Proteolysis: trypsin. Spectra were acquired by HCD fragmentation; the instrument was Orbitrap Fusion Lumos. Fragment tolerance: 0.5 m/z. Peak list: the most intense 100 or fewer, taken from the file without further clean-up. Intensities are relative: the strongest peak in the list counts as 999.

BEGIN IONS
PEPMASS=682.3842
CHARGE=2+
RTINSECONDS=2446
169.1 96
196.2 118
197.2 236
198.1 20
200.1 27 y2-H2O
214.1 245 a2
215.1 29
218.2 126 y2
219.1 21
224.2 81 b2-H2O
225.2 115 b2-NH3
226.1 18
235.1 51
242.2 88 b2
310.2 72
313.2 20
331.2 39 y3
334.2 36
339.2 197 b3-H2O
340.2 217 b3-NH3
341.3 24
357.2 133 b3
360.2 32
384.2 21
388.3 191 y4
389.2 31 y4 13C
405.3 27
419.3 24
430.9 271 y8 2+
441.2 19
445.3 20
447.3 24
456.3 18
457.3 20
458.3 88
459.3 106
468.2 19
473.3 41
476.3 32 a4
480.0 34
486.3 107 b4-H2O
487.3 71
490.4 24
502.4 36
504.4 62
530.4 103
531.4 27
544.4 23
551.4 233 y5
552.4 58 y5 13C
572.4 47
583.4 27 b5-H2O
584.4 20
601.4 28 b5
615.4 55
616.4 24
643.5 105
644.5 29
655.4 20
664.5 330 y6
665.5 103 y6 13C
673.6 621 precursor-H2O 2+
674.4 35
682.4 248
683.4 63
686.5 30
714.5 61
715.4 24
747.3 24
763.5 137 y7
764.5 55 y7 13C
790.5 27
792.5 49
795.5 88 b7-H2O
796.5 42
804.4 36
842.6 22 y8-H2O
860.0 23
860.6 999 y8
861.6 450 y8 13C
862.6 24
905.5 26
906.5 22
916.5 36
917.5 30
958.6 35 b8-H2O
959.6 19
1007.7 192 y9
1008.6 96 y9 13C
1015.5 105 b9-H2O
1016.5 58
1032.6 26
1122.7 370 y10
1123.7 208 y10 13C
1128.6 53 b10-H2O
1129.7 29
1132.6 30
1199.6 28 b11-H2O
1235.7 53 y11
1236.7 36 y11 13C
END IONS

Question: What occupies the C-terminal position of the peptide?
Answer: K, lysine.

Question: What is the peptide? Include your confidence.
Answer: QLDFPVLYGIAK
Conf.: 99%
Close rivals: none found

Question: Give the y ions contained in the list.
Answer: y2, y3, y4, y5, y6, y7, y8, y9, y10 and y11.